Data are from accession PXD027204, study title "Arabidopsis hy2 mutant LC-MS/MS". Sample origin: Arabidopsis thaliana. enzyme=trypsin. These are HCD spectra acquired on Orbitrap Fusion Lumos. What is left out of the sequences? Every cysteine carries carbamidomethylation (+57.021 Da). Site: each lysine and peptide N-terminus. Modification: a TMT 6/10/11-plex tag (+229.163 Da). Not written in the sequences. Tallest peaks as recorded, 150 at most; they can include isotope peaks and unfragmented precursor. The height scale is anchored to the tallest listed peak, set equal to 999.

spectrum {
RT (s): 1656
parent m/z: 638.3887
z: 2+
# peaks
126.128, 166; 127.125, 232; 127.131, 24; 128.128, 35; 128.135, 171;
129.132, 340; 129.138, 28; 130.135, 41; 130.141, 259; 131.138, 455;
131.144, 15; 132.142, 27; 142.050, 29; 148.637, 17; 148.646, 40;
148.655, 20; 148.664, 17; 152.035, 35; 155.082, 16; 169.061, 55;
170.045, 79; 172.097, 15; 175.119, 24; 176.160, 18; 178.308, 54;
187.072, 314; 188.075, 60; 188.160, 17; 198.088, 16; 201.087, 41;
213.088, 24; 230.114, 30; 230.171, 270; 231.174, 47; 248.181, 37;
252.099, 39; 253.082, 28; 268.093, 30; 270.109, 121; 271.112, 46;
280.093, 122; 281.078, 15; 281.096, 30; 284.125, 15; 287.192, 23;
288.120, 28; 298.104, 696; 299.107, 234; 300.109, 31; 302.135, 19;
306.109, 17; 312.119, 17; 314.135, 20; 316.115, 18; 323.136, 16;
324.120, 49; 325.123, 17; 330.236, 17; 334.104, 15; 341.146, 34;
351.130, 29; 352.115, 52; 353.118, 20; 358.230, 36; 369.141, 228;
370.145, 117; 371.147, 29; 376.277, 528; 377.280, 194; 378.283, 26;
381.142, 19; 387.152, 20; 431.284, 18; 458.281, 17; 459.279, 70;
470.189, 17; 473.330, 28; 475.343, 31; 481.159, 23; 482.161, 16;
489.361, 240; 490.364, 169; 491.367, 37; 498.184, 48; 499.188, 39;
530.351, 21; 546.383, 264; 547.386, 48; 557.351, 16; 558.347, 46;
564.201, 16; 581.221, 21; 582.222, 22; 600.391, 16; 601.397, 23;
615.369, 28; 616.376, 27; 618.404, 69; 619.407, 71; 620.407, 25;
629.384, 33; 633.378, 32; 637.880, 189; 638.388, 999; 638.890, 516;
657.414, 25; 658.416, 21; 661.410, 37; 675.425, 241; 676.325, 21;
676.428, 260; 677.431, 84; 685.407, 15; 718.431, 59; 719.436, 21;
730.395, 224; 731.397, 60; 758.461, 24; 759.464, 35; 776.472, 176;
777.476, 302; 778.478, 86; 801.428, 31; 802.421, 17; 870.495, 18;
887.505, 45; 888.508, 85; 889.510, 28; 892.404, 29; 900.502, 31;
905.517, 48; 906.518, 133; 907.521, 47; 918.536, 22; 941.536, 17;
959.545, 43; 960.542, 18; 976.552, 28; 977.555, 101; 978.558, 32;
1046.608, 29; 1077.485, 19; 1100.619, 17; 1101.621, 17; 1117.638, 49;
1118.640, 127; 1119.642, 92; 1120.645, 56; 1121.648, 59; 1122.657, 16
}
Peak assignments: 376.277 = y1+, 475.343 = y2+, 546.383 = y3+, 661.410 = y4+, 718.431 = y5+, 287.192 = b1+, 358.230 = b2+, 459.279 = b3+, 558.347 = b4+, 615.369 = b5+, 730.395 = b6+, 801.428 = b7+, 900.502 = b8+, 330.236 = a2+, 431.284 = a3+, 530.351 = a4+, 629.384 = parent-H2O++, 638.388 = parent++, 230.171 = whole tag, 126.128 = tag reporter, 127.125 = tag reporter, 127.131 = tag reporter, 128.128 = tag reporter, 128.135 = tag reporter, 129.132 = tag reporter, 129.138 = tag reporter, 130.135 = tag reporter, 130.141 = tag reporter, 131.138 = tag reporter, 131.144 = tag reporter, 132.142 = tag reporter isotope, 231.174 = whole tag isotope, 377.280 = y1+ isotope, 378.283 = y1+ 2nd isotope, 547.386 = y3+ isotope, 638.890 = parent++ isotope, 719.436 = y5+ isotope, 731.397 = b6+ isotope
Putative peptide: GATVGDAVK
Posterior probability: 99%
Also possible: none
Elemental formula: C50[13C]8H100N12[15N]2O17; Protein's organism: Arabidopsis thaliana